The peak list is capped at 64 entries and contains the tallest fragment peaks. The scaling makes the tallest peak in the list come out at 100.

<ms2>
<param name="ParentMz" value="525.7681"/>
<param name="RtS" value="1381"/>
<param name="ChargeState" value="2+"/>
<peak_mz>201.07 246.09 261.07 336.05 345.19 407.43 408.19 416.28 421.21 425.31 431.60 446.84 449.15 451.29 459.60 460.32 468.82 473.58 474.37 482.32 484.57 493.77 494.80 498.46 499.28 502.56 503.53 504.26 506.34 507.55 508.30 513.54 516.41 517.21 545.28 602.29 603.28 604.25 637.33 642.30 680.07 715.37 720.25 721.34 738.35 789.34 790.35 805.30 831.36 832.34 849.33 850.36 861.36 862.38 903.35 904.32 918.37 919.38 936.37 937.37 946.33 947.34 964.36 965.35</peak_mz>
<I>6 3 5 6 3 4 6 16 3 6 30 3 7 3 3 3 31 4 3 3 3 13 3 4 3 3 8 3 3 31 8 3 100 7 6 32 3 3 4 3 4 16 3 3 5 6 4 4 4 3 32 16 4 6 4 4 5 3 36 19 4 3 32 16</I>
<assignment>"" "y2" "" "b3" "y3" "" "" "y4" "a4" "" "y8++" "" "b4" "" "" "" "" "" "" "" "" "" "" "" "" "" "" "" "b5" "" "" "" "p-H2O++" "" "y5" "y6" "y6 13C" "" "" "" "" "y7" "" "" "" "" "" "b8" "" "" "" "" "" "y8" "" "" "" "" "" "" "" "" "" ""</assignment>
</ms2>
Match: STM[+15.9949]IGEAVAR
Posterior probability: 99%
PTMs: oxidation on M3
Molecular formula: C42H75N13O16S
Precursor error: +3.9 ppm
Intensity explained: 38%
Cleavages seen: 7 of 9
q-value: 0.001
Measured neutral mass: 1049.522 Da
Order not fixed by the main ion series: S1-T2, A9-R10

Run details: Proteolytic enzyme: trypsin. Run on LTQ Orbitrap Velos, fragmented with CID. MS2 resolution: low (0.5 m/z tolerance).